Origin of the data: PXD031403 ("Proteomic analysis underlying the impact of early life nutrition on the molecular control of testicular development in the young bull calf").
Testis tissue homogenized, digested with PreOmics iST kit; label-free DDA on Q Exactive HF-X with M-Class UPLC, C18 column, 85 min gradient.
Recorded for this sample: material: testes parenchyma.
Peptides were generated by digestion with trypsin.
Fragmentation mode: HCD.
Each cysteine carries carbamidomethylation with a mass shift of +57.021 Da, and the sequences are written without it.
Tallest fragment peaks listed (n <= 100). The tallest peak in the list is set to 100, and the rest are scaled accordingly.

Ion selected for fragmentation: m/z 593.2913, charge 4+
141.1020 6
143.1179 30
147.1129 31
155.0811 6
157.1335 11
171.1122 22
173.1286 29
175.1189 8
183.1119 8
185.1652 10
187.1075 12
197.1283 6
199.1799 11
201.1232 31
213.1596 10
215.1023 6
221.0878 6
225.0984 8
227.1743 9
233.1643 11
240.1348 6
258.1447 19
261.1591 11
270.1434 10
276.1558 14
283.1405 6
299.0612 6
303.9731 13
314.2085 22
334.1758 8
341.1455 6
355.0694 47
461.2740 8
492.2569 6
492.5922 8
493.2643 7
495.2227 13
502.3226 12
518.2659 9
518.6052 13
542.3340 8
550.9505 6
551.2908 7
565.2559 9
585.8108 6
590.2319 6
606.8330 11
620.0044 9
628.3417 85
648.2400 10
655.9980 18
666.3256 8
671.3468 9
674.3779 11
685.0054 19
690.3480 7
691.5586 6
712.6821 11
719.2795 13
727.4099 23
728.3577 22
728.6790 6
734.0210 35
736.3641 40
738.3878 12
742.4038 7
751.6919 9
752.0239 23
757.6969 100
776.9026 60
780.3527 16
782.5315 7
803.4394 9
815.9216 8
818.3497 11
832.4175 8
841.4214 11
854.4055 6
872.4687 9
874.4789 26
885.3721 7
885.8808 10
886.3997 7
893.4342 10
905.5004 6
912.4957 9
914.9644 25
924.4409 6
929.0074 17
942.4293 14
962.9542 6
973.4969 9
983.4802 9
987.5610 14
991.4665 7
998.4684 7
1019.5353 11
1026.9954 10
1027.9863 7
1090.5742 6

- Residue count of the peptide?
  It contains 19 residues.

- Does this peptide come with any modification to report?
  Yes, the following: oxidation on M3.

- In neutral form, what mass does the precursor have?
  Using (m/z − 1.00728) × 4, the mass is 2369.136 Da.

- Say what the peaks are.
  147.1129: y1 +K
276.1558: y2 +E
502.3226: y4 +LL
606.8330: y9++
671.3468: y10++ +E
776.9026: y12++ +PN
518.2659: y12+++
841.4214: y13++ +E
914.9644: y14++ +F
983.4802: y15++ +H
655.9980: y15+++
1026.9954: y16++ +S
685.0054: y16+++
734.0210: y17+++ +M(ox)
757.6969: y18+++ +A
171.1122: b2 +VA
818.3497: b7
991.4665: b16++
258.1447: y2-H2O
832.4175: y13-H2O++
143.1179: a2
341.1455: int. EPN
518.6052: y12+++ M+1

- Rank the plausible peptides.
  VAM(ox)SHFEPNEYIRYDLLEK
Probability correct: 99%

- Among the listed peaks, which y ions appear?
  y1, y2, y4, y9, y10, y12, y13, y14, y15, y16, y17 and y18.